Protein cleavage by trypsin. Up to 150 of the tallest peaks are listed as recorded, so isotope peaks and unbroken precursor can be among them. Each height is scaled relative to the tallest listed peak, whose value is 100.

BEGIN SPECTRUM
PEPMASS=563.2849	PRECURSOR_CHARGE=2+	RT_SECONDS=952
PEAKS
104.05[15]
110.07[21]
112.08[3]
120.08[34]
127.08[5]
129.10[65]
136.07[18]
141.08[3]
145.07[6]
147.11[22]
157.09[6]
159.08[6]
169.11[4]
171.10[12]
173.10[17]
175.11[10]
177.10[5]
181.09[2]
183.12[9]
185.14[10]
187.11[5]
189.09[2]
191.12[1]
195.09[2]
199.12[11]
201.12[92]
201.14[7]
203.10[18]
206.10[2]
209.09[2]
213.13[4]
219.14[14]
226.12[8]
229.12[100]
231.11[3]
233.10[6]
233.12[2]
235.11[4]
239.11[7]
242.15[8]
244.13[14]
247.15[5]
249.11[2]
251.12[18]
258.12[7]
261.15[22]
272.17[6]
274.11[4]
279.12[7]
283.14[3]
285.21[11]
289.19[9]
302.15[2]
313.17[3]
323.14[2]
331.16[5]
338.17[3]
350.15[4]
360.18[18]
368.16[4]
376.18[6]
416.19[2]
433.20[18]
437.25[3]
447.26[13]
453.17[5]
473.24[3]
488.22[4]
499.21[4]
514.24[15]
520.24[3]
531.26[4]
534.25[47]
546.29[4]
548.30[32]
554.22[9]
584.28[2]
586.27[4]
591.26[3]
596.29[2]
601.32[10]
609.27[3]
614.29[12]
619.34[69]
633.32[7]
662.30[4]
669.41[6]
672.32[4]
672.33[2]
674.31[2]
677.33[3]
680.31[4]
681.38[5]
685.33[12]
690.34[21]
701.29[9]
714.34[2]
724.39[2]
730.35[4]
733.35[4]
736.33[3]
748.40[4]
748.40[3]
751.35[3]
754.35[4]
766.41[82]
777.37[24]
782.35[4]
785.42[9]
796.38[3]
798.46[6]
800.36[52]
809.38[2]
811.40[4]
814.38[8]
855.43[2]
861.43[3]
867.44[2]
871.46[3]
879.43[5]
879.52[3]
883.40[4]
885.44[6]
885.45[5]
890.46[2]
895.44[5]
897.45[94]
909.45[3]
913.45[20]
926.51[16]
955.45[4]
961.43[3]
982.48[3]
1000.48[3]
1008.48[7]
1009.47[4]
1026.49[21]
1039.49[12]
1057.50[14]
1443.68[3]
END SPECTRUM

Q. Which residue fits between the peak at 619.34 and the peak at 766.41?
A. Difference 147.07, in line with phenylalanine (F) (residue mass 147.07).

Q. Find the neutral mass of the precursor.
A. Applying (m/z − 1.00728) × 2 yields 1124.555 Da.

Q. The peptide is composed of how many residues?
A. 11 residues in total.

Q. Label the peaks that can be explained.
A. b2 = 229.12; y9 = 897.45; a2 = 201.12; y8 = 766.41; y7 = 619.34; imm. F = 120.08; y6 = 548.30; y10 = 1026.49; internal MF-CO = 251.12; imm. M = 104.05; y5 = 447.26; y3 = 289.19; internal MF = 279.12; y10-H2O = 1008.48; y9-H2O = 879.43; internal ATSA = 331.16; y8-H2O = 748.40; internal MFA = 350.15; y10-NH3 = 1009.47; internal TS = 189.09

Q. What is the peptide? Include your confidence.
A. VEMFATSAAAK
Certainty: firm
Could also be: none close
Looks chimeric with: VFTHEADLSGVTGDNK, charge 3, m/z 563.94; its peaks: y4 = 433.20; y5 = 534.25; b5 = 614.29; y6 = 633.32; b6 = 685.33; y7 = 690.34; y8 = 777.37; b7 = 800.36; y9 = 890.46; b8 = 913.45; b9 = 1000.48; b10 = 1057.50; y14 = 1443.68